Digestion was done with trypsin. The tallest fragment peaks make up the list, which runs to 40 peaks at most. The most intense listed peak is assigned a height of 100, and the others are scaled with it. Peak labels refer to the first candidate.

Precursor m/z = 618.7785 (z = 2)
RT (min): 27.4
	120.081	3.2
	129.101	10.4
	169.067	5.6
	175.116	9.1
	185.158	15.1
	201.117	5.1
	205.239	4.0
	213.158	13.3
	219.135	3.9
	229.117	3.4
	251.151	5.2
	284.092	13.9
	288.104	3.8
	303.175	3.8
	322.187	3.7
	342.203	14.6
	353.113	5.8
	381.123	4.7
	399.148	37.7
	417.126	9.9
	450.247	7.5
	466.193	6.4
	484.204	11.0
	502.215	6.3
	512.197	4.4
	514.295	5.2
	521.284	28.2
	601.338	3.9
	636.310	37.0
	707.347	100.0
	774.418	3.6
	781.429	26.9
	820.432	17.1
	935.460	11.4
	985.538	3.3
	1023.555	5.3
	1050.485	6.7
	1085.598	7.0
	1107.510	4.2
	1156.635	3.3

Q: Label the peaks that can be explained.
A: y1 +R at 175.116 | y2 +Q at 303.175 | y3 +F at 450.247 | y4 +A at 521.284 | y5 +D at 636.310 | y6 +A at 707.347 | y7 +I at 820.432 | y8 +D at 935.460 | y9 +D at 1050.485 | y10 +G at 1107.510 | b4 at 417.126 | b5-H2O at 512.197 | DI internal at 229.117 | F immonium at 120.081

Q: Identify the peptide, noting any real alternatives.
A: EGDDIADAFQR
Conf.: 99%

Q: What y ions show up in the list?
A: y1, y2, y3, y4, y5, y6, y7, y8, y9 and y10.

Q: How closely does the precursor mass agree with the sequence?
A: m/z (calc) = 618.7782; error = +0.5 ppm.

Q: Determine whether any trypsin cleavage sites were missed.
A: Zero missed sites.